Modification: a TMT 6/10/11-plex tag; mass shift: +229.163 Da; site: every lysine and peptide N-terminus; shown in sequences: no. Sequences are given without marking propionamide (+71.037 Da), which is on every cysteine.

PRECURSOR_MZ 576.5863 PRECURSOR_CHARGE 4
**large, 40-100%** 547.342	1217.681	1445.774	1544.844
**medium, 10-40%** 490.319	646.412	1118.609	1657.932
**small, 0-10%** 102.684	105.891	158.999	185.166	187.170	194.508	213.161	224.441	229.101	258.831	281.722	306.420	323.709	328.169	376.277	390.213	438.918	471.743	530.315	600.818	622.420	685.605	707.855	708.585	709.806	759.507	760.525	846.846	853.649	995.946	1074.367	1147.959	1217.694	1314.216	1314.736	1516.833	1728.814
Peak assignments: y(1)+ +K = 376.277, y(2)+ +N = 490.319, y(3)+ +G = 547.342, y(4)+ +V = 646.412, y(4)++ = 323.709, b(6)+ = 1118.609, b(7)+ +V = 1217.681, b(8)+ +P = 1314.736, b(9)+ +M = 1445.774, b(10)+ +V = 1544.844, b(11)+ +L = 1657.932, y(3)-NH3+ = 530.315, int VL-CO = 185.166, int VL = 213.161, int PM = 229.101, int VPM = 328.169
Proposed peptide: VKDSDDVPMVLVGNK
Chance of being right: 99%
PTMs: only the fixed ones; Precursor error: -0.6 ppm; Share of listed intensity explained: 81%; Bonds covered: 9 of 14; Residues the ladder does not order: V1-D6

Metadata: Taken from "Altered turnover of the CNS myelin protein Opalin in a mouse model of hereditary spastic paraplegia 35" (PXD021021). This one is from Mus musculus. Protease: trypsin. For these measurements the instrument was LTQ Orbitrap Velos. Fragment peaks have been charge-reduced to 1+ wherever their charge could be determined.